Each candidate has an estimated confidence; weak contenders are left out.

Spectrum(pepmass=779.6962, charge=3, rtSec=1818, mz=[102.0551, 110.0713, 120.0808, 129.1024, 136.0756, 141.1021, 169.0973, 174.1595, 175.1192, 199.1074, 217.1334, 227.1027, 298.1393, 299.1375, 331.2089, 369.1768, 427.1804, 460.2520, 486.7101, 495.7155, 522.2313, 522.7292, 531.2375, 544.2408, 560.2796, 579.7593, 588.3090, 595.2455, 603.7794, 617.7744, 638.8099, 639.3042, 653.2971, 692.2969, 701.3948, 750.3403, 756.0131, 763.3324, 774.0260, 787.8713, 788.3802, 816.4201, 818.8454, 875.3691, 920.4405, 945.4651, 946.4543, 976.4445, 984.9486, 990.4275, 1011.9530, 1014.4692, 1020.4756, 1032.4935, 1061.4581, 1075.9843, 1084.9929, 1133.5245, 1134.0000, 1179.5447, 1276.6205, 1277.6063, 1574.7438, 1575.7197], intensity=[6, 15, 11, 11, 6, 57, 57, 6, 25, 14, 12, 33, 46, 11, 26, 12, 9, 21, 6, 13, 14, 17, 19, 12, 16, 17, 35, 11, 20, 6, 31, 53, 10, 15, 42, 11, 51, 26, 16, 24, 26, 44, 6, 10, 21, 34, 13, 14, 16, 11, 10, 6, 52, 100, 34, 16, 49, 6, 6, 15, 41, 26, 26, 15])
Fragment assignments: y1 = 175.1192, y3 = 331.2089, y4 = 460.2520, y5 = 588.3090, y6 = 701.3948, y7 = 816.4201, y8 = 945.4651, y9 = 1032.4935, y11 = 1276.6205, y11(2+) = 638.8099, y14 = 1574.7438, y14(2+) = 787.8713, y17(2+) = 920.4405, y18(2+) = 984.9486, y19(2+) = 1020.4756, y20(2+) = 1084.9929, y21(2+) = 1133.5245, y21(3+) = 756.0131, b2 = 169.0973, b3 = 298.1393, b4 = 369.1768, b8 = 763.3324, b11 = 1061.4581, b11(2+) = 531.2375, b12(2+) = 579.7593, b13(2+) = 653.2971, b16(2+) = 818.8454, y18-17(2+) = 976.4445, y19-17(2+) = 1011.9530, y20-18(2+) = 1075.9843, b11-18(2+) = 522.2313, b11-17(2+) = 522.7292, a2 = 141.1021, precursor-17(3+) = 774.0260, internal PE-28 = 199.1074, internal PE = 227.1027, internal PSN = 299.1375, internal PEAE = 427.1804, immonium E = 102.0551, immonium H = 110.0713, immonium F = 120.0808, y14(2+) M+1 = 788.3802
Best candidate: APEAEGAHPSNPFSEDLQEGVR (prob. 0.99)
Modifications: none | Bonds covered: 16 of 21 | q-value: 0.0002 | Protein: Uncharacterized protein (BN1205_011000, V4Z2T9) | Residues: 954-975 | Species: Toxoplasma gondii

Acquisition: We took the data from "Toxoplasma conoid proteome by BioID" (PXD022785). Sampled organism(s): Toxoplasma gondii RH. Sample details: strain: RH Δku80 TATi; material: tachyzoites; treatment: biotin; dose: 150 µM; time: 24 h; medium: ED1 medium in human foreskin fibroblasts; extract: streptavidin pulldown. The peptides result from digestion with trypsin. MS/MS acquired on Q Exactive.